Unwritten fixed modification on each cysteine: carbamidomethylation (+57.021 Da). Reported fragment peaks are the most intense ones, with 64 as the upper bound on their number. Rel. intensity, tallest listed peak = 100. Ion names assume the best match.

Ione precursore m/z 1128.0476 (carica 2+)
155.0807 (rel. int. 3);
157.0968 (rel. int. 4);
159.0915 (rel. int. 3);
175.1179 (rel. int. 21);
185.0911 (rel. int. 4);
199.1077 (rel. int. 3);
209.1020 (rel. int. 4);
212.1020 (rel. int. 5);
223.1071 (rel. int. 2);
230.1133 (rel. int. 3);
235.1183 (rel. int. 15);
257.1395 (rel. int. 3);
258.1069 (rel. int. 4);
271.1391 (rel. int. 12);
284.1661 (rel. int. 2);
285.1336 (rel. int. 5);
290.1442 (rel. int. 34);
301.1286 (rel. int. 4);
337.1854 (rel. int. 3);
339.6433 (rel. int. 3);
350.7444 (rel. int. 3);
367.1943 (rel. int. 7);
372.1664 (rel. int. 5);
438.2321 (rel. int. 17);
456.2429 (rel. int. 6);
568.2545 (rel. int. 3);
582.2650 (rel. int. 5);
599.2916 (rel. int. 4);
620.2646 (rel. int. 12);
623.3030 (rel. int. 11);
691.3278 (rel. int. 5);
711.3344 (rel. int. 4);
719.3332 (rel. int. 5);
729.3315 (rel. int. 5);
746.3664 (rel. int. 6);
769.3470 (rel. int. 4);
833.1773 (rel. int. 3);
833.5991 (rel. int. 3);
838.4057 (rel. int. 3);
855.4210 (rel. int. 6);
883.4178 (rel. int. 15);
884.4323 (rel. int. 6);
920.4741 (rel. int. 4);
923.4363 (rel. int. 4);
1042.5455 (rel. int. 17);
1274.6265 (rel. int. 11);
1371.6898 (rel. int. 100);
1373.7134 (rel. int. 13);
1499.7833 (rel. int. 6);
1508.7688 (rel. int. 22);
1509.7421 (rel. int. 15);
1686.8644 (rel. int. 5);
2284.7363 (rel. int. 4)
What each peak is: 157.10 is b2, 159.09 is W immonium, 175.12 is y1, 199.11 is int(PT), 235.12 is int(HP), 257.14 is int(FH-CO), 271.14 is b3, 285.13 is int(FH), 290.14 is y2, 301.13 is int(NW), 372.17 is int(NWA), 582.27 is b6-NH3, 599.29 is b6, 620.26 is y6, 719.33 is y7, 729.33 is b7-NH3, 746.37 is b7, 855.42 is y16-NH3 2+, 883.42 is b8, 1042.55 is y10, 1274.63 is y12, 1371.69 is y13, 1508.77 is y14
ID: GVNWAAFHPTMPLIVSGADDR picked at isotope +1 - probable, 90%
Intensity explained: 67%
Backbone bonds with an ion: 11 of 20
Protein: Coatomer subunit alpha (COPA, P53621)
Species: Homo sapiens

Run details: Taxonomy: Homo sapiens. Experimental condition: material: colon mucosa biopsy; clinical group: rheumatoid arthritis, gastrointestinal healthy; method: label-free LC-MS/MS, Q Exactive Plus, positive DDA. The proteins had been digested by trypsin. The experiment used HCD for fragmentation.